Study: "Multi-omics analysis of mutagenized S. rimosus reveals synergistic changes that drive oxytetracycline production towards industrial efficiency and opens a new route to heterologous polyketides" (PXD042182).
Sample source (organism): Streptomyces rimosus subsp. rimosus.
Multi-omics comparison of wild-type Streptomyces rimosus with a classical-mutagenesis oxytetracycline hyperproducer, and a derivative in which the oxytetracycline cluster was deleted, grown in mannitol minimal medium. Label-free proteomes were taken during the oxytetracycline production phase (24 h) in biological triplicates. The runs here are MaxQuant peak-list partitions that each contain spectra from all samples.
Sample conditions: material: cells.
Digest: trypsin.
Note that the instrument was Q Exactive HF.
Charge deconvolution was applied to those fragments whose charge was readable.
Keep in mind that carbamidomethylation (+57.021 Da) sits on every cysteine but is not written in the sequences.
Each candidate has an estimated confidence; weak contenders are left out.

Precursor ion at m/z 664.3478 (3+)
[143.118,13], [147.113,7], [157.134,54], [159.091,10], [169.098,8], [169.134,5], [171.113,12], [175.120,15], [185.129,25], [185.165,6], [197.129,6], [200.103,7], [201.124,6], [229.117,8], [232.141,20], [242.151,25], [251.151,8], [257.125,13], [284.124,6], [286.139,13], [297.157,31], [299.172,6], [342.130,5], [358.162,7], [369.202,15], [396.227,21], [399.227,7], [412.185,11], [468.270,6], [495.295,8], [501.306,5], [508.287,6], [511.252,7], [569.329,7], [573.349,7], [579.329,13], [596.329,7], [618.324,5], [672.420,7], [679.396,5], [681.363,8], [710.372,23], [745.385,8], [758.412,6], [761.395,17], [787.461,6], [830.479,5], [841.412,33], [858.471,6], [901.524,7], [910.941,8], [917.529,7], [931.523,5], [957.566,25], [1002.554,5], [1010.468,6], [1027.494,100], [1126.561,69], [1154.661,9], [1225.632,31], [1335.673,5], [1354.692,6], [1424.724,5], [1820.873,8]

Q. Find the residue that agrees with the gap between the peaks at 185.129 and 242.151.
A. The gap is 57.022, which matches glycine (G), residue mass 57.021.

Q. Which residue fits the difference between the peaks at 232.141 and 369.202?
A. Measured gap 137.061 versus residue mass 137.059: a match to histidine (H).

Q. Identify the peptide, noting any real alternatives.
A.
- ALGLDPAQVVWMNQVHGR (99%)

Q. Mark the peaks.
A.
1027.494	y8
1126.561	y9
157.134	a2
841.412	y7
1225.632	y10
297.157	int. PAQ
242.151	b3
185.129	b2
710.372	y6
396.227	int. PAQV
232.141	y2
761.395	y13++
369.202	y3
175.120	y1
286.139	int. GLD
143.118	int. LG-CO
171.113	int. LG
412.185	int. DPAQ
159.091	Imm-W
229.117	int. LD
495.295	int. PAQVV
169.098	int. PA
200.103	int. AQ
596.329	y5
399.227	int. LGLD
468.270	y4
299.172	int. AQV
201.124	int. LD-CO
284.124	int. DPA
1010.468	y8-NH3
1424.724	y12

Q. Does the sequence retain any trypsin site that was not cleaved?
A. The peptide contains none.

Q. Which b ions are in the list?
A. b2 and b3.

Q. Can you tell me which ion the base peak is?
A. Assignment for m/z 1027.494: y8, i.e. the last 8 residues (WMNQVHGR), charge 1+.

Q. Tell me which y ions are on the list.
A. y1, y2, y3, y4, y5, y6, y7, y8, y9, y10, y12 and y13.